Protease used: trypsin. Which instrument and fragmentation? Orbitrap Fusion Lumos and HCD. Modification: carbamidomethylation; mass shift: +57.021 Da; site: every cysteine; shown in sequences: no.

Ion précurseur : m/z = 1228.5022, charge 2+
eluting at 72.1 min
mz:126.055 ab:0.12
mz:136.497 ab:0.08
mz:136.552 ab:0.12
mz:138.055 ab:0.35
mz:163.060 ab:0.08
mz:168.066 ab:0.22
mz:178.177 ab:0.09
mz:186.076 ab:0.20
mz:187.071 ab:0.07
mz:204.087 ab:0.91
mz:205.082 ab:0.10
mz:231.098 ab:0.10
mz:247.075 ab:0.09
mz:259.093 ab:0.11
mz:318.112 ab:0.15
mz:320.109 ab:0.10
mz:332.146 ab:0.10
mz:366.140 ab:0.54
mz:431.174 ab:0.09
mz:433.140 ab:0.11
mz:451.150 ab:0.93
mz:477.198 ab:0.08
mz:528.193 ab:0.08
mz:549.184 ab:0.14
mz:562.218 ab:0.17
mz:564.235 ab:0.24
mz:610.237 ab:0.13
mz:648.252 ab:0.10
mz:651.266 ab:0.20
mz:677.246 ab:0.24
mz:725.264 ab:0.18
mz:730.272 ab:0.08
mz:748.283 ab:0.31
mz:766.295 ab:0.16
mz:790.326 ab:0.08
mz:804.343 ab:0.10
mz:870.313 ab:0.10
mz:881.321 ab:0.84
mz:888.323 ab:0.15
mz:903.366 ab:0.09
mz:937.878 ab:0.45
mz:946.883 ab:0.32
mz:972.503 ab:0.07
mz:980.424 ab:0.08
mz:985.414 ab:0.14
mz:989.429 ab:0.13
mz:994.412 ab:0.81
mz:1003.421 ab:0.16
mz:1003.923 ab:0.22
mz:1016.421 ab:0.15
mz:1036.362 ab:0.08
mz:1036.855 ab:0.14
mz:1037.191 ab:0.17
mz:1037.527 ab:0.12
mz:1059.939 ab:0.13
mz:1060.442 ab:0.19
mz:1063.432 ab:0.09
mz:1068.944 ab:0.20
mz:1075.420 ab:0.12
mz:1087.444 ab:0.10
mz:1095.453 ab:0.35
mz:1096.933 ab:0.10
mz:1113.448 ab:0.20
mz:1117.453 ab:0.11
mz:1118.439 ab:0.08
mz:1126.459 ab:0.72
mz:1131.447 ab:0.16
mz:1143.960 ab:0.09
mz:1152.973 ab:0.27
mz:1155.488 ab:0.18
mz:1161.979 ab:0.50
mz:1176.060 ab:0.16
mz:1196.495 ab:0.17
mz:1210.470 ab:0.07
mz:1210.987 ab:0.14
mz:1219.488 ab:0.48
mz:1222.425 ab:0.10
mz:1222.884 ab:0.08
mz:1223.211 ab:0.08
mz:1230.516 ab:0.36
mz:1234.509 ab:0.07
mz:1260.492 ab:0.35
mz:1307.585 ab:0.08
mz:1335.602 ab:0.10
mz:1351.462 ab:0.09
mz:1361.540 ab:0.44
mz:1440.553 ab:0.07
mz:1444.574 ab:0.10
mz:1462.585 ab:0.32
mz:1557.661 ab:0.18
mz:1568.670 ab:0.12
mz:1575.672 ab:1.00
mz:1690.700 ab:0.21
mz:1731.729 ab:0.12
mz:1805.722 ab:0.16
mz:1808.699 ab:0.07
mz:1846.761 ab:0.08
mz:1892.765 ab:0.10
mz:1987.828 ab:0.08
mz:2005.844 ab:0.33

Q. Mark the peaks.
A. 187.071 = y2-H2O; 205.082 = y2; 231.098 = b2; 247.075 = int. MD; 318.112 = int. MDA; 320.109 = y3; 332.146 = b3; 433.140 = y4-H2O; 451.150 = y4; 477.198 = b4-H2O; 564.235 = y5; 610.237 = b5; 651.266 = y6; 725.264 = b6; 748.283 = y7-H2O; 766.295 = y7; 870.313 = b7-H2O; 881.321 = y8; 888.323 = b7; 903.366 = b15 2+; 937.878 = b16-H2O 2+; 946.883 = b16 2+; 994.412 = y9; 1003.421 = b17 2+; 1003.923 = b17 2+ M+1; 1016.421 = b8; 1059.939 = b18-H2O 2+; 1060.442 = b18-H2O 2+ M+1; 1068.944 = b18 2+; 1095.453 = y10; 1113.448 = y19 2+; 1117.453 = b19-H2O 2+; 1126.459 = b19 2+; 1131.447 = b9; 1152.973 = b20-H2O 2+; 1161.979 = b20 2+; 1196.495 = y11; 1219.488 = parent-H2O 2+; 1260.492 = b10; 1361.540 = b11; 1444.574 = b12-H2O; 1462.585 = b12; 1557.661 = b13-H2O; 1568.670 = y14; 1575.672 = b13; 1690.700 = b14; 1731.729 = y15; 1805.722 = b15; 1846.761 = y16; 1892.765 = b16; 1987.828 = b17-H2O; 2005.844 = b17

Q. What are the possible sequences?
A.
  TETYDDYKDETTIDDSIMDAD 99%